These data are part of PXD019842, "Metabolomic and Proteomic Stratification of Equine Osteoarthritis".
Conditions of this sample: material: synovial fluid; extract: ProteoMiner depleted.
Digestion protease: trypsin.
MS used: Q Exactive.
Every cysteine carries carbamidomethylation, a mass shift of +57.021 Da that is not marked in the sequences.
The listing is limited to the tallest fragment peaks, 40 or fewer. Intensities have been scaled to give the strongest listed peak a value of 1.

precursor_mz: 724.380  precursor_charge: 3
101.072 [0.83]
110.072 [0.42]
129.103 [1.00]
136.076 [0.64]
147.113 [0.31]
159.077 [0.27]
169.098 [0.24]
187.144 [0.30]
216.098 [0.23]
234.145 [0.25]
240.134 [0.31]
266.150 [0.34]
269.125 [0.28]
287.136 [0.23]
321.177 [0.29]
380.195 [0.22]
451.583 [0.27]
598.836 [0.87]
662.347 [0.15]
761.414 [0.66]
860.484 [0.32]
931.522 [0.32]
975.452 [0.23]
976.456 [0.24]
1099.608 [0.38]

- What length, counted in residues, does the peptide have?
  Residue count: 21.

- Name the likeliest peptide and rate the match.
  TGQEYKPGNPPAAVVQNVSSK [near certain]

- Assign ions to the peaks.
  147.11 -> y1 +K | 234.15 -> y2 +S | 321.18 -> y3 +S | 662.35 -> y6 +QNV | 761.41 -> y7 +V | 860.48 -> y8 +V | 931.52 -> y9 +A | 1099.61 -> y11 +PA | 598.84 -> y12^2 +P | 159.08 -> b2 +TG | 287.14 -> b3 +Q | 975.45 -> b9 | 129.10 -> y1-H2O | 269.13 -> b3-H2O | 169.10 -> int PA | 240.13 -> int PAA | 266.15 -> int PPA | 380.20 -> int NPPA | 101.07 -> imm(Q) | 136.08 -> imm(Y) | 976.46 -> b9 M+1

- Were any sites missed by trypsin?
  No missed sites.